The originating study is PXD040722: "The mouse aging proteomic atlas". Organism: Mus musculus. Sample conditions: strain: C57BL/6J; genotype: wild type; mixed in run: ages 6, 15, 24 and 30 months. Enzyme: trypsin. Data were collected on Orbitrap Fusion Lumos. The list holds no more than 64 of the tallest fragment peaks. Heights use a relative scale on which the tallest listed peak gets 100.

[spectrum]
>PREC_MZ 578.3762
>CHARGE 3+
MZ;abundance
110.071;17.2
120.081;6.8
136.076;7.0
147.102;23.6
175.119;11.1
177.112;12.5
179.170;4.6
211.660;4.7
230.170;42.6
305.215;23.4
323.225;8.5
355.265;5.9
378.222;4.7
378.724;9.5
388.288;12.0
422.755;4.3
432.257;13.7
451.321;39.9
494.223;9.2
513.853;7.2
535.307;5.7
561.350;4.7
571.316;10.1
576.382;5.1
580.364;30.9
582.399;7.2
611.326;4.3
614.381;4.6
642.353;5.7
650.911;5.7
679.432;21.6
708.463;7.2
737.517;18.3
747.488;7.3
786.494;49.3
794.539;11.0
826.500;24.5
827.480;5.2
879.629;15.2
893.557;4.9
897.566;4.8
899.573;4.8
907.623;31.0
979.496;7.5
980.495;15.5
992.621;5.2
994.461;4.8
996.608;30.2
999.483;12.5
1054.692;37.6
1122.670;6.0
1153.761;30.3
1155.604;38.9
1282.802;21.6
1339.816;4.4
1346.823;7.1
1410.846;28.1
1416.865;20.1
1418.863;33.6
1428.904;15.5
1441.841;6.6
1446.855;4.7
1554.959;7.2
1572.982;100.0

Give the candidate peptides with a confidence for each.
(+304.21)-K(+304.21)GLFVEK(+304.21) [confident]

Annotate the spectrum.
120.08 [F immonium], 305.22 [intact tag], 451.32 [y1], 580.36 [y2], 679.43 [y3], 737.52 [b1], 794.54 [b2], 826.50 [y4], 879.63 [a3], 907.62 [b3], 996.61 [y6], 1054.69 [b4], 1153.76 [b5], 1282.80 [b6]